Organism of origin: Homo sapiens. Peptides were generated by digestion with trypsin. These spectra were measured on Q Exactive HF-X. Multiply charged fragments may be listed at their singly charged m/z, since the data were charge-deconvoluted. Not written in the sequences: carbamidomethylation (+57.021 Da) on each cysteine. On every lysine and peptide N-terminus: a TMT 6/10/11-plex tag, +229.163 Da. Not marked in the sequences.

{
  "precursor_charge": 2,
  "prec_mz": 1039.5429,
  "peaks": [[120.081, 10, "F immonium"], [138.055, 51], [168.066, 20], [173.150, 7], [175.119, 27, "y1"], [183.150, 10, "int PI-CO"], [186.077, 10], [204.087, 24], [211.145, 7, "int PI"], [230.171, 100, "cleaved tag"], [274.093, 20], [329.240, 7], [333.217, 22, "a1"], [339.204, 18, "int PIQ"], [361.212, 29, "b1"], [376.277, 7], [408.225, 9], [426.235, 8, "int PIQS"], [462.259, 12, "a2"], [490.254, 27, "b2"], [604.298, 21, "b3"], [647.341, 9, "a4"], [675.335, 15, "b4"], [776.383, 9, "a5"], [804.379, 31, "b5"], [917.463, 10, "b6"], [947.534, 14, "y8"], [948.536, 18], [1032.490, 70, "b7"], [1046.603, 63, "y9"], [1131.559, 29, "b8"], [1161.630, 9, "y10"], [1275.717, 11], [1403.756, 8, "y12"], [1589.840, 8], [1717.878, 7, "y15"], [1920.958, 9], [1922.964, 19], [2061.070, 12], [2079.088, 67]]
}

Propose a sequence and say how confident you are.
MENAELDVPIQSVFTR (0.99)

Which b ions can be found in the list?
b1, b2, b3, b4, b5, b6, b7 and b8.

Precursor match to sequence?
Against the calculated m/z of 1039.5431, the error is -0.2 ppm.

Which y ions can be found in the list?
y1, y8, y9, y10, y12 and y15.

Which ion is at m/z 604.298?
The peak at m/z 604.298 is assigned to b3, which represents the first 3 residues (MEN), charge 1+.